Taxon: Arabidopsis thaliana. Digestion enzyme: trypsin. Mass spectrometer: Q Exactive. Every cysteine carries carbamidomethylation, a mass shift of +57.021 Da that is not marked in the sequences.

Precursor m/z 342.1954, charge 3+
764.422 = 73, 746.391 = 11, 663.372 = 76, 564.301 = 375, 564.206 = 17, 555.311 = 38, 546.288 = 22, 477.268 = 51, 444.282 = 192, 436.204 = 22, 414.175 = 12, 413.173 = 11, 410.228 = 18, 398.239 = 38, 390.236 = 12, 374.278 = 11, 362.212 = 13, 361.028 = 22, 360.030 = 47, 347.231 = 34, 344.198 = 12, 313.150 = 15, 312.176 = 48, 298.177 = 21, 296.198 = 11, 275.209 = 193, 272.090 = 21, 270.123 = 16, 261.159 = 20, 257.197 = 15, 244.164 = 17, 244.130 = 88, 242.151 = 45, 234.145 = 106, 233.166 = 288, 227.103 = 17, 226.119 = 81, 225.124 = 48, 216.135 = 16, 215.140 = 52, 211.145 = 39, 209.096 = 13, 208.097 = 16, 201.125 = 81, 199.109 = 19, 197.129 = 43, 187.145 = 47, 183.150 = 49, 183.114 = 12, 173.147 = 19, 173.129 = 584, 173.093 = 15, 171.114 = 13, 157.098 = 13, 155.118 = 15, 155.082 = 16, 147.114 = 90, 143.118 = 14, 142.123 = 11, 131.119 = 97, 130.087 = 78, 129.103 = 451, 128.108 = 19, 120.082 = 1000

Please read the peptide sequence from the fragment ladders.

The precursor appears at m/z 342.1954 with charge 3+; its neutral mass is 1023.564 Da.

y ions read from the C-terminal end; the starting point is water plus a proton (19.018):
y1 147.114: +128.096 = K
y2 275.209: +128.095 = K
y3 390.236: +115.027 = D
y4 477.268: +87.032 = S
y5 564.301: +87.033 = S
y6 663.372: +99.071 = V
y7 764.422: +101.050 = T
From the final y ion to the full peptide (MH+): 260.15 = a gap that fits F + L/I (order open)

b ladder, read from the N-terminal end, beginning with a proton (1.007):
b2 261.159: +260.152 = a gap that fits F + L/I (order open)
b3 362.212: +101.053 = T

So far the sequence reads [260.152 Da]TVSSDKK, with masses in place of the unread parts.

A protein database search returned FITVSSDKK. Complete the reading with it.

Gap 260.152 -> FI (260.152)
Its calculated mass is 1023.560 Da, and the precursor gives 1023.564.

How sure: very high
Annotation: 120.082 imm. F | 129.103 y1-H2O | 130.087 y1-NH3 | 147.114 y1 | 173.129 internal TV-CO | 183.114 internal TV-H2O | 187.145 internal IT-CO | 197.129 internal IT-H2O | 201.125 internal TV | 215.140 internal IT | 216.135 internal DK-CO | 233.166 a2 | 244.130 internal DK | 257.197 y2-H2O | 261.159 b2 | 275.209 y2 | 344.198 b3-H2O | 362.212 b3 | 390.236 y3 | 477.268 y4 | 546.288 y5-H2O | 564.301 y5 | 663.372 y6 | 764.422 y7